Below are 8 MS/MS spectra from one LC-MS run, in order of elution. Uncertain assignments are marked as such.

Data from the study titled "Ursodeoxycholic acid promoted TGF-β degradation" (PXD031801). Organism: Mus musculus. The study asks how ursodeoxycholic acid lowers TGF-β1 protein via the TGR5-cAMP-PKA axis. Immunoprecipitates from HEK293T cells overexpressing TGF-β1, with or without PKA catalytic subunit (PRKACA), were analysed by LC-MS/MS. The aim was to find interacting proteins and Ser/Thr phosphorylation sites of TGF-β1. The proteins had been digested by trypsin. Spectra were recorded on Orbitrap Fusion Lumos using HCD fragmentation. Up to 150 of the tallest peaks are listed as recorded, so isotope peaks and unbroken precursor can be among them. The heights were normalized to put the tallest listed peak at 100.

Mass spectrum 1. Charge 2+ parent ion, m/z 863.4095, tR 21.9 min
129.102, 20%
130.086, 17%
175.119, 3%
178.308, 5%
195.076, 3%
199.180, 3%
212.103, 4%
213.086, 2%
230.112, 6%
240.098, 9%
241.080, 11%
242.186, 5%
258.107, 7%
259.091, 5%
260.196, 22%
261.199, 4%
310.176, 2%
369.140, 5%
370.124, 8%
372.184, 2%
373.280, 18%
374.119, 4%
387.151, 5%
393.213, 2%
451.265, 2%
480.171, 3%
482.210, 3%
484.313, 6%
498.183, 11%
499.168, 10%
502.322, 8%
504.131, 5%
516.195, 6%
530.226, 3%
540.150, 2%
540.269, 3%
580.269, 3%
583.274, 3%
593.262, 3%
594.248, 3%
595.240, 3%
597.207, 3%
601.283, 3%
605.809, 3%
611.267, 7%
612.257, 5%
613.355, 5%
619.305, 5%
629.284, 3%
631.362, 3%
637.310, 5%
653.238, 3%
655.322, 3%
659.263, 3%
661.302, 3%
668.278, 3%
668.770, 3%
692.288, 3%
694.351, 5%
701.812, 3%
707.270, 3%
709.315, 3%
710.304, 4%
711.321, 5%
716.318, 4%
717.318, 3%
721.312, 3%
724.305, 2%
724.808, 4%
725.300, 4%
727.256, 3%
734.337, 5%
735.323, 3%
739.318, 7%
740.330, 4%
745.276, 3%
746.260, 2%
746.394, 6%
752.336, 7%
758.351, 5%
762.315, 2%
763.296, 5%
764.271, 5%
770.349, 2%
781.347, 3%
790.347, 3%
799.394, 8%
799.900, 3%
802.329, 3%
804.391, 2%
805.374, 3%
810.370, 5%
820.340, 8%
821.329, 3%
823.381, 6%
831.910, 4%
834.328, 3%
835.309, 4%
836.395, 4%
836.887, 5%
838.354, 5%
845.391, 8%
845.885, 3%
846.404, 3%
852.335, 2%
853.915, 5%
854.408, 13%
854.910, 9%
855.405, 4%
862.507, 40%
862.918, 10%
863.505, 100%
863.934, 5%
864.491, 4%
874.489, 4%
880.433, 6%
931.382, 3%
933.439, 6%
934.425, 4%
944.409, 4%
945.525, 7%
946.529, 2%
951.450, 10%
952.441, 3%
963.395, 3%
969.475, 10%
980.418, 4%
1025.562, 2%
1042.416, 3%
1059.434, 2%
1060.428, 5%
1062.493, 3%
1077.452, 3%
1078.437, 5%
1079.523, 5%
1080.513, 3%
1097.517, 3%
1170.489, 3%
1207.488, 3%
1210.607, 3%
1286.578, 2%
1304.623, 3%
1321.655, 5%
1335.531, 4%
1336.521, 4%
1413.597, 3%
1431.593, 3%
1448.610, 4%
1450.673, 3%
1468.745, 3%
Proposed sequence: unassigned

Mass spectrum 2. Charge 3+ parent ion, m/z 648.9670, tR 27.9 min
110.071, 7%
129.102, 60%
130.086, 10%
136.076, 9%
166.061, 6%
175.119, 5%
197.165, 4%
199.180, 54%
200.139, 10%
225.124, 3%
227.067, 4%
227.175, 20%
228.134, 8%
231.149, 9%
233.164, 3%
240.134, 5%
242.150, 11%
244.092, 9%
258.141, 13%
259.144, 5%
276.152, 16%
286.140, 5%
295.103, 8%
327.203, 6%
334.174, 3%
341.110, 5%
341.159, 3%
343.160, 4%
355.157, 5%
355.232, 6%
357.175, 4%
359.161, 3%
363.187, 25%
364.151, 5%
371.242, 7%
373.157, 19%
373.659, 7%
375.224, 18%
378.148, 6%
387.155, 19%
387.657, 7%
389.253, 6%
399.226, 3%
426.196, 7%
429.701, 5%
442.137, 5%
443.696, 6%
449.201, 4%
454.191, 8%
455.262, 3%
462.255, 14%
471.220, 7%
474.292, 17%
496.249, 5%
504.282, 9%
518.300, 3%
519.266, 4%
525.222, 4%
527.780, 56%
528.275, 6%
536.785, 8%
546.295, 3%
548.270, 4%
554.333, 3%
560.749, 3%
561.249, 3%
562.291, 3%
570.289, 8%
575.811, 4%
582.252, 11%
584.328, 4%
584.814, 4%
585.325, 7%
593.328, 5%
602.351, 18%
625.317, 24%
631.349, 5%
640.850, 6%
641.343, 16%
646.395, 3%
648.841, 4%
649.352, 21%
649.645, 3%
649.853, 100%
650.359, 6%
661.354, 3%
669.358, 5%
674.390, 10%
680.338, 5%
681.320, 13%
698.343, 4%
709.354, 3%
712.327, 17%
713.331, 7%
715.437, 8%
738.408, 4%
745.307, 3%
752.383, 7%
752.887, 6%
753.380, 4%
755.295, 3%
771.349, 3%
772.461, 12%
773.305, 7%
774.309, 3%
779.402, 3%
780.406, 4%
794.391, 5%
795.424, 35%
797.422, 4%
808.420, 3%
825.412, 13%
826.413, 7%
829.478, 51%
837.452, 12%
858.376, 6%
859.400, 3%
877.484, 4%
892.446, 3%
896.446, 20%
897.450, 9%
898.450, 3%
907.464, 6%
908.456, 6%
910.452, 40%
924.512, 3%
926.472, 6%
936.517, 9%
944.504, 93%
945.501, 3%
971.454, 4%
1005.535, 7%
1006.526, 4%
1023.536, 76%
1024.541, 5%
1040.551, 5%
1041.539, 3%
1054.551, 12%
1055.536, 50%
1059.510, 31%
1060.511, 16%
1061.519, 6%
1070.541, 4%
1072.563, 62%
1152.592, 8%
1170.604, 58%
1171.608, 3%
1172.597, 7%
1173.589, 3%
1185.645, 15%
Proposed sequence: [Formyl]-HEM[Oxidation]PPHIYAISESAYR, very low, 35%
Annotation: 110.07 Imm-H; 136.08 Imm-Y; 166.06 b(1)+; 175.12 y(1)+; 295.10 b(2)+; 378.15 b(6)-H2O++; 387.16 b(6)++; 387.66 b(6)++ M+1; 442.14 b(3)+; 443.70 b(7)++; 496.25 y(4)+; 525.22 b(8)++; 560.75 b(9)++; 561.25 b(9)++ M+1; 712.33 y(6)+; 713.33 y(6)+ M+1; 745.31 a(6)+; 752.38 y(13)++; 752.89 y(13)++ M+1; 755.30 b(6)-H2O+; 773.31 b(6)+; 774.31 b(6)+ M+1; 825.41 y(7)+; 826.41 y(7)+ M+1; 896.45 y(8)+; 897.45 y(8)+ M+1; 898.45 y(8)+ M+2; 1059.51 y(9)+; 1060.51 y(9)+ M+1; 1061.52 y(9)+ M+2; 1172.60 y(10)+

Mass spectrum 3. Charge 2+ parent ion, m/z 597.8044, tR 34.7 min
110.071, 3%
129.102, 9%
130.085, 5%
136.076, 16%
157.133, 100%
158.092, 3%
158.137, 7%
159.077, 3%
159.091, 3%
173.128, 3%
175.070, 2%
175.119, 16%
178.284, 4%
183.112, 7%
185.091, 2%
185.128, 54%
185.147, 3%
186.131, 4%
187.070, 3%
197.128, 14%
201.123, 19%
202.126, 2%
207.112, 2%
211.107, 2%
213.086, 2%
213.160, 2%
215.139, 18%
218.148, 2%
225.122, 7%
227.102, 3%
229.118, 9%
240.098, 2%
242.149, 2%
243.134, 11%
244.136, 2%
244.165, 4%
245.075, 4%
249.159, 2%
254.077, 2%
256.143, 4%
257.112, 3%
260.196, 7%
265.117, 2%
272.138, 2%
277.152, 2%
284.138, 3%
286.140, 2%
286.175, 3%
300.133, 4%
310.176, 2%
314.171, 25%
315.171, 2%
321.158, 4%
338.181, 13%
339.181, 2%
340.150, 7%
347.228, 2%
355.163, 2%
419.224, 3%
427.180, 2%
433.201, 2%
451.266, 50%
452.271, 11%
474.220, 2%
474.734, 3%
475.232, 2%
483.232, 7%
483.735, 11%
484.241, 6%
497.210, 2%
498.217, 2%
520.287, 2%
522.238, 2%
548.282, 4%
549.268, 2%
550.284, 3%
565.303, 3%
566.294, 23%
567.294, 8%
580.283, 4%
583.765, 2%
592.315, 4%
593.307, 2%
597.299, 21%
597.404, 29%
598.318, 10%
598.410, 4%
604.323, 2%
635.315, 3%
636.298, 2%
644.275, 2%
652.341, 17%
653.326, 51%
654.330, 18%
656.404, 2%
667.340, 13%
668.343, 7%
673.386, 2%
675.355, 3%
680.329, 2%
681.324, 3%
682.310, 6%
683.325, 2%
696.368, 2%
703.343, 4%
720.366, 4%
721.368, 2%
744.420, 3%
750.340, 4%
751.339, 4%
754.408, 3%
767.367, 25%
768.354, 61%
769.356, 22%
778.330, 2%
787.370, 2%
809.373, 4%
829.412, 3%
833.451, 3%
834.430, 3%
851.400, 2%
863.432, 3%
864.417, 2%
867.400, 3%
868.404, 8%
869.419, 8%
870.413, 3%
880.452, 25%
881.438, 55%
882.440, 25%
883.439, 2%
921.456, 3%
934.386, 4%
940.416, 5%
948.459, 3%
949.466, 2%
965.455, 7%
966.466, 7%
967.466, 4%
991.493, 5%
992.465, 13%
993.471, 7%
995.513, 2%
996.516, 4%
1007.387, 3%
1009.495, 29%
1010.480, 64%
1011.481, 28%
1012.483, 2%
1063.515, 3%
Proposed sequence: ALELDSN[Deamidated]LYR, high, 99%
Share of listed intensity explained: 61%
Protein's organism: Mus musculus
Annotation: 136.08 Imm-Y; 157.13 a(2)+; 158.09 y(1)-NH3+; 158.14 a(2)+ M+1; 175.12 y(1)+; 185.13 b(2)+; 186.13 b(2)+ M+1; 201.12 LD-CO internal; 202.13 LD-CO internal M+1; 215.14 LE-CO internal; 225.12 LE-H2O internal; 229.12 LD internal; 243.13 LE internal; 244.14 LE internal M+1; 286.18 a(3)+; 314.17 b(3)+; 315.17 b(3)+ M+1; 321.16 y(2)-NH3+; 338.18 y(2)+; 339.18 y(2)+ M+1; 451.27 y(3)+; 452.27 y(3)+ M+1; 548.28 y(4)-H2O+; 549.27 y(4)-NH3+; 566.29 y(4)+; 567.29 y(4)+ M+1; 635.32 y(5)-H2O+; 636.30 y(5)-NH3+; 653.33 y(5)+; 654.33 y(5)+ M+1; 750.34 y(6)-H2O+; 751.34 y(6)-H2O+ M+1; 768.35 y(6)+; 769.36 y(6)+ M+1; 863.43 y(7)-H2O+; 864.42 y(7)-NH3+; 881.44 y(7)+; 882.44 y(7)+ M+1; 883.44 y(7)+ M+2; 992.47 y(8)-H2O+; 993.47 y(8)-H2O+ M+1; 1010.48 y(8)+; 1011.48 y(8)+ M+1; 1012.48 y(8)+ M+2

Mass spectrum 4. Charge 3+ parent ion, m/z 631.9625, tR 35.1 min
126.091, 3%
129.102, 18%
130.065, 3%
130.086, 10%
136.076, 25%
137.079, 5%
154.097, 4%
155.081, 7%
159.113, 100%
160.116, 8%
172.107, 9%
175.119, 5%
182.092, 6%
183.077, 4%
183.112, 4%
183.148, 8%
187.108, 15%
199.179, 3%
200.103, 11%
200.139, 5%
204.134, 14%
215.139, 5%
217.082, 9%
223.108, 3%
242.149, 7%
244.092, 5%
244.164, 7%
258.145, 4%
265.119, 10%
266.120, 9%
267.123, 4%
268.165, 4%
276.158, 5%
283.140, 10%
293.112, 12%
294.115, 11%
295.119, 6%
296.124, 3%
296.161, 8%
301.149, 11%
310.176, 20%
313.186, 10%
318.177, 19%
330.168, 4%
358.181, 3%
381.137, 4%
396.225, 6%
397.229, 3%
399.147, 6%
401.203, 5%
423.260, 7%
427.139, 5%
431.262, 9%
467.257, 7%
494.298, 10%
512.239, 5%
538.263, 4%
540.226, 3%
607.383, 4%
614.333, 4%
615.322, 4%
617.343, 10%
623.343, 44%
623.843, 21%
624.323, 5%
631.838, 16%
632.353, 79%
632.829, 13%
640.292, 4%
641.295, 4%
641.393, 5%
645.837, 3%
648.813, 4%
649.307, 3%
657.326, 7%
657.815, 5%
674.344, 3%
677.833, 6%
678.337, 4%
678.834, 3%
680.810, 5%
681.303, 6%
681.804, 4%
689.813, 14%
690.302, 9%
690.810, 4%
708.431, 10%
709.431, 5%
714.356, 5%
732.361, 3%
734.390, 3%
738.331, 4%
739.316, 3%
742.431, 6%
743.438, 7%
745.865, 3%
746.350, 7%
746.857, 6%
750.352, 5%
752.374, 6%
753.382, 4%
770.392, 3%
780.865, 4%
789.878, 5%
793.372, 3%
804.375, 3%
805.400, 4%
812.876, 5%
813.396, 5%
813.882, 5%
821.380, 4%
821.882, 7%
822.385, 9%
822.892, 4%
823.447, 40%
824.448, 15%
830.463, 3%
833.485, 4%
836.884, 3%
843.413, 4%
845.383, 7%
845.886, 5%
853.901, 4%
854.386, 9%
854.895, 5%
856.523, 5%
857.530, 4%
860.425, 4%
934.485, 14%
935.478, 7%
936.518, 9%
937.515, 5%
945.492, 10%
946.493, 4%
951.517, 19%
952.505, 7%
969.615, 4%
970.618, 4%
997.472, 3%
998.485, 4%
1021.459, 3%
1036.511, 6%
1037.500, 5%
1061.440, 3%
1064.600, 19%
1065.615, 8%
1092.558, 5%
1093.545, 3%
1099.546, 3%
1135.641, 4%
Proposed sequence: SVSELPIM[Oxidation]HQDWLNGK, carrying an aluminium ion in place of three protons (+23.958 Da) at an undetermined site, fairly high, 90%
Annotation: 129.10 y(1)-H2O+; 130.09 y(1)-NH3+; 159.11 a(2)+; 160.12 a(2)+ M+1; 187.11 b(2)+; 204.13 y(2)+; 301.15 y(3)-NH3+; 318.18 y(3)+; 358.18 PIM[Oxidation] internal; 399.15 a(4)+; 427.14 b(4)+; 431.26 y(4)+; 540.23 b(5)+; 617.34 y(5)+; 645.84 y(11)-CH4SO++; 677.83 y(11)++; 678.34 y(11)++ M+1; 678.83 y(11)++ M+2; 714.36 y(6)-H2O+; 732.36 y(6)+; 750.35 b(7)+; 822.39 y(14)-CH4SO++; 822.89 y(14)-CH4SO++ M+1; 845.38 y(14)-H2O++; 845.89 y(14)-H2O++ M+1; 854.39 y(14)++; 854.90 y(14)++ M+1; 860.43 y(7)+; 997.47 y(8)+

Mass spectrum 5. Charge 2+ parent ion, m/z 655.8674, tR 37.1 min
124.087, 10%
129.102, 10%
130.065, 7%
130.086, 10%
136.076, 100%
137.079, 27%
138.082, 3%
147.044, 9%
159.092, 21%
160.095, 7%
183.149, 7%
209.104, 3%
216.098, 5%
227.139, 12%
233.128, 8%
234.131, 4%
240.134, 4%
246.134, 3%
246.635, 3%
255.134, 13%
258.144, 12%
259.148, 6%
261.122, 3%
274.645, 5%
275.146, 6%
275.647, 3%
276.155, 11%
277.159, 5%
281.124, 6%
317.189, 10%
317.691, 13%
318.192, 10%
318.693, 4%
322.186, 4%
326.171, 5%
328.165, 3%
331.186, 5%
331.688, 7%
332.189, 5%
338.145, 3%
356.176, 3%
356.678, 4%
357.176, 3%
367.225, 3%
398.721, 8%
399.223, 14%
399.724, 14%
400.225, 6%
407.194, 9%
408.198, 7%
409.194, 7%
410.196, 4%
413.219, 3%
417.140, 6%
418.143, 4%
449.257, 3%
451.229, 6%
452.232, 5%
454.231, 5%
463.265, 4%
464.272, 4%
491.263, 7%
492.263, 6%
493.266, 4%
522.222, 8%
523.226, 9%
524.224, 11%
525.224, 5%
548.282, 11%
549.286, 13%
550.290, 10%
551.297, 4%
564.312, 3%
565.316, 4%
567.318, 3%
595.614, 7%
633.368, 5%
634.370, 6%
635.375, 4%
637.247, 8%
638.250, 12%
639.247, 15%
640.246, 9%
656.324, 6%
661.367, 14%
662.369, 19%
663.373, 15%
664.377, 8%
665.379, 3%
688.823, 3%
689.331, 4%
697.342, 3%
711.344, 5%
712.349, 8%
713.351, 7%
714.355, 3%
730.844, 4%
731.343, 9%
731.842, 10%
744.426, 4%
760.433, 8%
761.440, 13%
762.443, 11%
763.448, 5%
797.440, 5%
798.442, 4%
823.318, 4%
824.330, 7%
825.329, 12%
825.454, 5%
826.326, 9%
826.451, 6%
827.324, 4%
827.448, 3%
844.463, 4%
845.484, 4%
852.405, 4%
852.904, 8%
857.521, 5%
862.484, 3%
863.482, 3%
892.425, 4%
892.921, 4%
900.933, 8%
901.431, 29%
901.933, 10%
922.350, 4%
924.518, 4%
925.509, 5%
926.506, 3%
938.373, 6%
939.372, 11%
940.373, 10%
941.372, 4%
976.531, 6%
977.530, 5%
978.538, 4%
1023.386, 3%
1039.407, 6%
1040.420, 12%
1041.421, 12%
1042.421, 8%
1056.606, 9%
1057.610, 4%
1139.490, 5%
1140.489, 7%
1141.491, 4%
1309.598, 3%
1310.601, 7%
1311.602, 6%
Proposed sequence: [Delta:H(2)C(2)]-VEAQLQELQVK, very low, 35%
Annotation: 129.10 y(1)-H2O+; 130.09 y(1)-NH3+; 227.14 a(2)+; 255.13 b(2)+; 326.17 b(3)+; 454.23 b(4)+; 567.32 b(5)+; 744.43 y(6)+; 857.52 y(7)+; 1056.61 y(9)+; 1057.61 y(9)+ M+1

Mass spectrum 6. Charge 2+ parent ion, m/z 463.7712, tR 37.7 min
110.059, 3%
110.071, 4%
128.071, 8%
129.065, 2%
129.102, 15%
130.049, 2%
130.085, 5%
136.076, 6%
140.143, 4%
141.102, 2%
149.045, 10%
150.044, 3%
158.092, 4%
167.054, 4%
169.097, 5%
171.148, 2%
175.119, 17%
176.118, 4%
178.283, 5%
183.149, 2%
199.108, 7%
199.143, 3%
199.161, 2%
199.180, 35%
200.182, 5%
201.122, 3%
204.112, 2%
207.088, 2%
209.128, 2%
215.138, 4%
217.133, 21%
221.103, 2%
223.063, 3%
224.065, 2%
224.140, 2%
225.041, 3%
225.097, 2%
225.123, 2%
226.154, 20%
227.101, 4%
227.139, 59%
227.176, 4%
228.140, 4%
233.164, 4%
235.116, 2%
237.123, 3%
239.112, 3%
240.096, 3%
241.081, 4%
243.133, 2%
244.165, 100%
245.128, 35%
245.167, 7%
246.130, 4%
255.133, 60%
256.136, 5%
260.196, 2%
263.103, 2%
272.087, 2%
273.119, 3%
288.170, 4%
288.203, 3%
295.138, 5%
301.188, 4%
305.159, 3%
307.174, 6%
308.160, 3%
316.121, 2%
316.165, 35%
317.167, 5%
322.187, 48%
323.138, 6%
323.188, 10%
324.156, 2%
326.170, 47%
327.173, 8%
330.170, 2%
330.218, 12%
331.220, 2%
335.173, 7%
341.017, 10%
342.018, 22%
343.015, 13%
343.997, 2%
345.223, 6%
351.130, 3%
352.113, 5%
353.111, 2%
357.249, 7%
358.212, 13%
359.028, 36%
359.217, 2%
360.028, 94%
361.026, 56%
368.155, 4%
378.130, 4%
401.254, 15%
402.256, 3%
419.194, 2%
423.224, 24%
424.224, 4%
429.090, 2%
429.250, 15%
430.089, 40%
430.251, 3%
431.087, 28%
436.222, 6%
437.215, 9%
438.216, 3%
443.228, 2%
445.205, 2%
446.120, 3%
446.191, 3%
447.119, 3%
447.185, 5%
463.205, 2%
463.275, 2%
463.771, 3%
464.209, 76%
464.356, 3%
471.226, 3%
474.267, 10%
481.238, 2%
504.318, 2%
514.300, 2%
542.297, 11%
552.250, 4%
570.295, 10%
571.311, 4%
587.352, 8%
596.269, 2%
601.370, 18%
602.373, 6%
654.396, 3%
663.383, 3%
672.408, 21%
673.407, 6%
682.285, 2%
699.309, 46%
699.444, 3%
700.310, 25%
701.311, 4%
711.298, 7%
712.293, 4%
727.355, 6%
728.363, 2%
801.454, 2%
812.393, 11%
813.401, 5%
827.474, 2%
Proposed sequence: [Delta:H(2)C(2)]-VEAPFIPK, fairly high, 90%
Share of listed intensity explained: 35%
Annotation: 129.10 y(1)-H2O+; 130.09 y(1)-NH3+; 226.15 y(2)-H2O+; 227.14 a(2)+; 228.14 a(2)+ M+1; 237.12 b(2)-H2O+; 244.17 y(2)+; 245.17 y(2)+ M+1; 255.13 b(2)+; 256.14 b(2)+ M+1; 301.19 y(5)++; 308.16 b(3)-H2O+; 316.17 APF internal; 317.17 APF internal M+1; 326.17 b(3)+; 327.17 b(3)+ M+1; 357.25 y(3)+; 358.21 PFI internal; 359.22 PFI internal M+1; 423.22 b(4)+; 424.22 b(4)+ M+1; 429.25 APFI internal; 430.25 APFI internal M+1; 445.21 EAPF internal; 463.77 p++; 504.32 y(4)+; 542.30 a(5)+; 570.30 b(5)+; 601.37 y(5)+; 602.37 y(5)+ M+1; 672.41 y(6)+; 673.41 y(6)+ M+1; 801.45 y(7)+

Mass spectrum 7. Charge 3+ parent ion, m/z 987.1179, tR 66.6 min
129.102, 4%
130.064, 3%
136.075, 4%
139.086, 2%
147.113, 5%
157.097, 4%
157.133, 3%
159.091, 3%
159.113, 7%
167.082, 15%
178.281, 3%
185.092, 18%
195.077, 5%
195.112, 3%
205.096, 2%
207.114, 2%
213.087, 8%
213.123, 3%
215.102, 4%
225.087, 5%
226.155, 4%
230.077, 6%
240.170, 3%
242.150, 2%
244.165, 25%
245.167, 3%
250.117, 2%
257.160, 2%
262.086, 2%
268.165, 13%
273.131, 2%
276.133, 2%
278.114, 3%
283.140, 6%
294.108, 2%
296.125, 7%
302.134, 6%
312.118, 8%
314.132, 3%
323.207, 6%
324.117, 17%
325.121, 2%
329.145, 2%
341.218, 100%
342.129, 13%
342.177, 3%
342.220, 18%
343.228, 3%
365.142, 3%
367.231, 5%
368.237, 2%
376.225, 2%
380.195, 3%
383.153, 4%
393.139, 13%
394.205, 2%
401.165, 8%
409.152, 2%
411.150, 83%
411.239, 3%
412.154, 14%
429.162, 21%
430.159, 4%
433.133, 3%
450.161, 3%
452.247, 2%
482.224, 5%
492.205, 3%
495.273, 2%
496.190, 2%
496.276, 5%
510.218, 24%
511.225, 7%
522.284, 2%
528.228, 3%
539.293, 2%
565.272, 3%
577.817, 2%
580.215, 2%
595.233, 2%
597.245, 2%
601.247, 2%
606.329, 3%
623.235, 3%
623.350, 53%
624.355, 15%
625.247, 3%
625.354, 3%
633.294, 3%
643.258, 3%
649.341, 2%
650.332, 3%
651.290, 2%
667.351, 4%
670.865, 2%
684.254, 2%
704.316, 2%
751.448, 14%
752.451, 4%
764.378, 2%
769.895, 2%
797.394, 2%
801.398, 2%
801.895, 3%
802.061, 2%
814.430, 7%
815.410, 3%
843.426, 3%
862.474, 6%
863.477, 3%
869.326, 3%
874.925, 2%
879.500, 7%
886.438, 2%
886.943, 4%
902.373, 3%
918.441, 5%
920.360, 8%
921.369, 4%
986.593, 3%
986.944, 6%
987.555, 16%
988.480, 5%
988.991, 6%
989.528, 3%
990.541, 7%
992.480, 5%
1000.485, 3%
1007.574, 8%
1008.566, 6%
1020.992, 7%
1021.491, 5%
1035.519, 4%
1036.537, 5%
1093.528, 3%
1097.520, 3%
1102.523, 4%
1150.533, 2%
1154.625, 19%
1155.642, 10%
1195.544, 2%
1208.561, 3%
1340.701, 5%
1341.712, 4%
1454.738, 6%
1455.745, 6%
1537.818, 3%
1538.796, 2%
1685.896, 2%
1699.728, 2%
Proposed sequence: ASESVDNYDINFM[Oxidation]N[Deamidated]WFQQKPGQPPK selected as M+2, low, 45%; or ASESVDNYDIN[Deamidated]FM[Oxidation]NWFQQKPGQPPK selected as M+2, low, 40%
Protein's organism: Mus musculus
Annotation, assuming the first: 129.10 y(1)-H2O+; 136.08 Imm-Y; 147.11 y(1)+; 159.09 Imm-W; 226.16 y(2)-H2O+; 244.17 y(2)+; 245.17 y(2)+ M+1; 283.14 PGQ internal; 302.13 SVD internal; 323.21 y(3)-H2O+; 329.15 VDN internal; 341.22 y(3)+; 342.22 y(3)+ M+1; 376.23 y(7)++; 380.20 PGQP internal; 393.14 DNY internal; 409.15 NFM[Oxidation] internal; 452.25 y(4)-NH3+; 492.21 VDNY internal; 577.82 y(10)++; 606.33 y(6)-NH3+; 623.35 y(6)+; 624.36 y(6)+ M+1; 625.35 y(6)+ M+2; 670.87 y(11)++; 751.45 y(7)+; 752.45 y(7)+ M+1; 769.90 y(13)-CH4SO++; 801.90 y(13)++; 862.47 y(8)-NH3+; 863.48 y(8)-NH3+ M+1; 879.50 y(8)+; 988.99 y(16)++; 990.54 y(9)-NH3+; 1007.57 y(9)+; 1154.63 y(10)+; 1340.70 y(11)+; 1341.71 y(11)+ M+1; 1455.75 y(12)+

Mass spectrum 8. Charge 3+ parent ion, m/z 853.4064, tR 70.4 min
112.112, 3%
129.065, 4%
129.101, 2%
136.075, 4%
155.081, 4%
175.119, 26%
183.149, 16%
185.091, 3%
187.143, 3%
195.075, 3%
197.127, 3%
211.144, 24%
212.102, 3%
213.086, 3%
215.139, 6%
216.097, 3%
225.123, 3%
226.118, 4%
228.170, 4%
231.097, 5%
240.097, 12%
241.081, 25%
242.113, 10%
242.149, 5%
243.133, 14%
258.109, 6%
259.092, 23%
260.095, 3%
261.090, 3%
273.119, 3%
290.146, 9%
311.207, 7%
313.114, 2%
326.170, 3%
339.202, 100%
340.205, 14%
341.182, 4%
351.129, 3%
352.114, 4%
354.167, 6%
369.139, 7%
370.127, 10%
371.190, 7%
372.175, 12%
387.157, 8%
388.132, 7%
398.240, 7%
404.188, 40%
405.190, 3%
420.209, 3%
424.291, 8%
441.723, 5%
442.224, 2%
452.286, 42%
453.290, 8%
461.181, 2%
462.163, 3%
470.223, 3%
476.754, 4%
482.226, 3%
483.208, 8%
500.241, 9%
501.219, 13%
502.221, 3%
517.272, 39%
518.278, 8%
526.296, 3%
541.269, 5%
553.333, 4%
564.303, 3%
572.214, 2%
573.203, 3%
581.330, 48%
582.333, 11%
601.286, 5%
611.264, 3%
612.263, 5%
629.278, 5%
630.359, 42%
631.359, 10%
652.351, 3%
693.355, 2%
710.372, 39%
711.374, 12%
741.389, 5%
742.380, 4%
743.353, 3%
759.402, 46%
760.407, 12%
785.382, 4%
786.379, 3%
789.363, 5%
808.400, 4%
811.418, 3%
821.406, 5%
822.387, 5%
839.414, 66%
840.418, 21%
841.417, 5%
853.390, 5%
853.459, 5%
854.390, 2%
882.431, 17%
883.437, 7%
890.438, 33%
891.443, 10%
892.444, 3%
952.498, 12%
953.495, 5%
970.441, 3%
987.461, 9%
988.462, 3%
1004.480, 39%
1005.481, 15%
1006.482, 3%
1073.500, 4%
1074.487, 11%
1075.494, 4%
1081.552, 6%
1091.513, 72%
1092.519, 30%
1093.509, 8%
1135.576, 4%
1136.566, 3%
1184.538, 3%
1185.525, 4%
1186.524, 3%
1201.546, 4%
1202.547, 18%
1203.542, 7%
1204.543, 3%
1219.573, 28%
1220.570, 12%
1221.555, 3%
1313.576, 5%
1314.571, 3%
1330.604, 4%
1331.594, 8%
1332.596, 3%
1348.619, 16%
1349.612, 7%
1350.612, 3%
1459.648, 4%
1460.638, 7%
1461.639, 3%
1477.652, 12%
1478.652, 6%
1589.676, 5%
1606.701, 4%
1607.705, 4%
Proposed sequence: [Delta:H(2)C(2)]-IAQLEEELEEEQSNMELLNDR, fairly high, 90%
Share of listed intensity explained: 83%
Protein's organism: Mus musculus
Annotation: 112.11 a(1)+; 175.12 y(1)+; 183.15 a(2)+; 211.14 b(2)+; 215.14 LE-CO internal; 216.10 QS internal; 225.12 LE-H2O internal; 231.10 EE-CO internal; 240.10 EQ-H2O internal; 241.08 EE-H2O internal; 242.15 QL internal; 243.13 LE internal; 258.11 EQ internal; 259.09 EE internal; 260.10 EE internal M+1; 261.09 ME internal; 273.12 y(2)-NH3+; 290.15 y(2)+; 311.21 a(3)+; 339.20 b(3)+; 340.21 b(3)+ M+1; 354.17 LEE-H2O internal; 370.13 EEE-H2O internal; 371.19 QLE internal; 372.18 LEE internal; 388.13 EEE internal; 404.19 y(3)+; 405.19 y(3)+ M+1; 424.29 a(4)+; 452.29 b(4)+; 453.29 b(4)+ M+1; 461.18 QSNM internal; 462.16 SNME internal; 500.24 y(4)-NH3+; 501.22 LEEE internal; 502.22 LEEE internal M+1; 517.27 y(4)+; 518.28 y(4)+ M+1; 553.33 a(5)+; 564.30 b(5)-NH3+; 581.33 b(5)+; 582.33 b(5)+ M+1; 601.29 y(10)-H2O++; 630.36 y(5)+; 631.36 y(5)+ M+1; 710.37 b(6)+; 711.37 b(6)+ M+1; 741.39 y(6)-H2O+; 759.40 y(6)+; 760.41 y(6)+ M+1; 811.42 a(7)+; 821.41 b(7)-H2O+; 822.39 b(7)-NH3+; 839.41 b(7)+; 840.42 b(7)+ M+1; 841.42 b(7)+ M+2; 890.44 y(7)+; 891.44 y(7)+ M+1; 892.44 y(7)+ M+2; 952.50 b(8)+; 953.50 b(8)+ M+1; 987.46 y(8)-NH3+; 988.46 y(8)-NH3+ M+1; 1004.48 y(8)+; 1005.48 y(8)+ M+1; 1006.48 y(8)+ M+2; 1073.50 y(9)-H2O+; 1074.49 y(9)-NH3+; 1075.49 y(9)-NH3+ M+1; 1091.51 y(9)+; 1092.52 y(9)+ M+1; 1202.55 y(10)-NH3+; 1203.54 y(10)-NH3+ M+1; 1204.54 y(10)-NH3+ M+2; 1219.57 y(10)+; 1220.57 y(10)+ M+1; 1330.60 y(11)-H2O+; 1331.59 y(11)-NH3+; 1332.60 y(11)-NH3+ M+1; 1348.62 y(11)+; 1349.61 y(11)+ M+1; 1350.61 y(11)+ M+2; 1459.65 y(12)-H2O+; 1460.64 y(12)-NH3+; 1461.64 y(12)-NH3+ M+1; 1477.65 y(12)+; 1478.65 y(12)+ M+1; 1589.68 y(13)-NH3+; 1606.70 y(13)+; 1607.71 y(13)+ M+1